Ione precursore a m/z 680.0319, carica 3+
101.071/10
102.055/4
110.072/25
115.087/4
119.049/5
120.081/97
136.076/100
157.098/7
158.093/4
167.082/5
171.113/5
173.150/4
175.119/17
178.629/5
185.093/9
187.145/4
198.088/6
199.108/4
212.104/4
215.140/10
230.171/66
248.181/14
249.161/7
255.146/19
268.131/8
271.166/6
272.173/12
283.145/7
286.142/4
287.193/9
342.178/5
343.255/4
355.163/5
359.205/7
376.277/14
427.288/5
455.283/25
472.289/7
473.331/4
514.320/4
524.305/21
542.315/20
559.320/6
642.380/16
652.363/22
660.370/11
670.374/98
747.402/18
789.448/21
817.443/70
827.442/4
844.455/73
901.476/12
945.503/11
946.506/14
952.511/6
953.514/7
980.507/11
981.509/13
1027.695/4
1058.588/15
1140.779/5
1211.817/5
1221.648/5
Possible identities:
* [TMT6plex]-GPASQFYITPSTSLSPR - 99%
Modified residues: a TMT 6/10/11-plex tag on the N-terminus
Precursor error: +0.2 ppm
Measured neutral mass: 2037.074 Da
Order not shown by the fragments: P2-A3
Matched peaks:
101.071/10 <imm Q>
102.055/4 <n/a>
110.072/25 <n/a>
115.087/4 <n/a>
119.049/5 <n/a>
120.081/97 <imm F>
136.076/100 <imm Y>
157.098/7 <PS-CO internal>
158.093/4 <y1-NH3>
167.082/5 <PS-H2O internal>
171.113/5 <TP-CO internal>
173.150/4 <n/a>
175.119/17 <y1>
178.629/5 <n/a>
185.093/9 <PS internal>
187.145/4 <IT-CO internal>
198.088/6 <n/a>
199.108/4 <TP internal>
212.104/4 <n/a>
215.140/10 <IT internal>
230.171/66 <intact tag>
248.181/14 <n/a>
249.161/7 <n/a>
255.146/19 <y2-NH3>
268.131/8 <TPS-H2O internal>
271.166/6 <n/a>
272.173/12 <y2>
283.145/7 <n/a>
286.142/4 <TPS internal>
287.193/9 <b1>
342.178/5 <y3-NH3>
343.255/4 <n/a>
355.163/5 <n/a>
359.205/7 <y3>
376.277/14 <n/a>
427.288/5 <a3>
455.283/25 <b3>
472.289/7 <y4>
473.331/4 <n/a>
514.320/4 <a4>
524.305/21 <b4-H2O>
542.315/20 <b4>
559.320/6 <y5>
642.380/16 <a5>
652.363/22 <b5-H2O>
660.370/11 <y6>
670.374/98 <b5>
747.402/18 <y7>
789.448/21 <a6>
817.443/70 <b6>
827.442/4 <n/a>
844.455/73 <y8>
901.476/12 <n/a>
945.503/11 <y9>
946.506/14 <n/a>
952.511/6 <a7>
953.514/7 <n/a>
980.507/11 <b7>
981.509/13 <b7 iso1>
1027.695/4 <n/a>
1058.588/15 <y10>
1140.779/5 <n/a>
1211.817/5 <n/a>
1221.648/5 <y11>

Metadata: Material from Homo sapiens was analysed. Peptides were produced with trypsin as the protease. Run on Q Exactive HF-X. Peaks come from MaxQuant's processed lists, in which most multiply charged fragments are given as 1+.